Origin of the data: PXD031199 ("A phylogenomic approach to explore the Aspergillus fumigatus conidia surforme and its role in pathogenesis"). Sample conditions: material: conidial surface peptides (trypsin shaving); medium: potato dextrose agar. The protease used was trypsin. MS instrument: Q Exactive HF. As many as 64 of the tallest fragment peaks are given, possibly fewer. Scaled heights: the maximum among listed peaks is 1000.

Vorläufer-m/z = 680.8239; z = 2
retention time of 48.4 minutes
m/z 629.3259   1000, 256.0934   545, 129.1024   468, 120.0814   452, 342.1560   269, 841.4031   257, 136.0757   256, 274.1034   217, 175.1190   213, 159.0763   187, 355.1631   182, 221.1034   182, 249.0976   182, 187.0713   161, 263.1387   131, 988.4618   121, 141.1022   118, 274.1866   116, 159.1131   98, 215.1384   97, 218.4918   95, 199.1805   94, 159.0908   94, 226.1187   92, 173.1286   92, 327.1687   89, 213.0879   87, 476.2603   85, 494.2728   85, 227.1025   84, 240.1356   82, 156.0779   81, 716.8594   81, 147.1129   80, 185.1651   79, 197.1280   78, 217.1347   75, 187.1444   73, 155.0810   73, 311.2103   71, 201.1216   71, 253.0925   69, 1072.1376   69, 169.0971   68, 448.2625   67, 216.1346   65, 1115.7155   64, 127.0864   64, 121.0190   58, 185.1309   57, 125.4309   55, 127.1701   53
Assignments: immonium F = 120.08, a2 = 159.08, y1 = 175.12, b2 = 187.07, int. PD = 213.09, int. PE = 227.10, b3-18 = 256.09, b3 = 274.10, y2 = 274.19, b4-18 = 355.16, y5 = 629.33, y7 = 841.40
Matches: {"DASVFPDPEEVR": "very high, 99%"}
Modified residues: none
Molecular formula: C59H89N15O22
Precursor mass error: +1.9 ppm
Share of listed intensity explained: 46%
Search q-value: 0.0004
Stretches of unproven order: D1-A2, V4-F5, P6-D7, P8-E10